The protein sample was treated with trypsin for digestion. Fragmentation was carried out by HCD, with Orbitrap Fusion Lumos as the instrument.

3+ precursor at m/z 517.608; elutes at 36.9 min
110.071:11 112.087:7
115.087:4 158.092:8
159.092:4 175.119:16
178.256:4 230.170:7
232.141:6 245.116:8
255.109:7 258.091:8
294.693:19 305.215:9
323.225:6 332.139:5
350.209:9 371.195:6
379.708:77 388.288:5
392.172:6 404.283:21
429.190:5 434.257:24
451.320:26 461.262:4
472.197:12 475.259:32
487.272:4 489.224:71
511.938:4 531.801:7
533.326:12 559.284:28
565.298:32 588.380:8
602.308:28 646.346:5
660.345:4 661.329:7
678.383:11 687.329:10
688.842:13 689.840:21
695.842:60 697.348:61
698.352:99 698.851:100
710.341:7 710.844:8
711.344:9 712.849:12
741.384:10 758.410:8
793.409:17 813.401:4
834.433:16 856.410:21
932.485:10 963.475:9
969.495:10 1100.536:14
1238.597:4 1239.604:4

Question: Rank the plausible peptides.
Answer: [TMTpro]-EMIDRIPC[Carbamidomethyl]GR
Confidence: secure, 99%

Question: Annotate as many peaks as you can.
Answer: 112.09 -> imm(R-NH3) | 158.09 -> y1-NH3 | 175.12 -> y1 | 232.14 -> y2 | 245.12 -> y4^2 | 258.09 -> internal PC[Carbamidomethyl] | 305.22 -> cleaved tag | 371.20 -> y6-NH3^2 | 379.71 -> y6^2 | 392.17 -> y3 | 434.26 -> b1 | 472.20 -> y4-NH3 | 475.26 -> b5^2 | 489.22 -> y4 | 511.94 -> precursor-NH3^3 | 531.80 -> b6^2 | 559.28 -> y9^2 | 565.30 -> b2 | 602.31 -> y5 | 660.35 -> b8^2 | 678.38 -> b3 | 741.38 -> y6-NH3 | 758.41 -> y6 | 793.41 -> b4 | 856.41 -> y7-NH3 | 932.49 -> b5-NH3 | 969.50 -> y8-NH3 | 1100.54 -> y9-NH3

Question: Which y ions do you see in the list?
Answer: y1, y2, y3, y4, y5, y6 and y9.

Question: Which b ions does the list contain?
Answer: b1, b2, b3, b4, b5, b6 and b8.

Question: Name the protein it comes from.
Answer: 2,4-dienoyl-CoA reductase [(3E)-enoyl-CoA-producing], mitochondrial (Decr1, Q9CQ62), residues 261 to 270.

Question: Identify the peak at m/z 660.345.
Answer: For m/z 660.345, the assignment is b8^2: the first 8 residues (EMIDRIPC), charge 2+.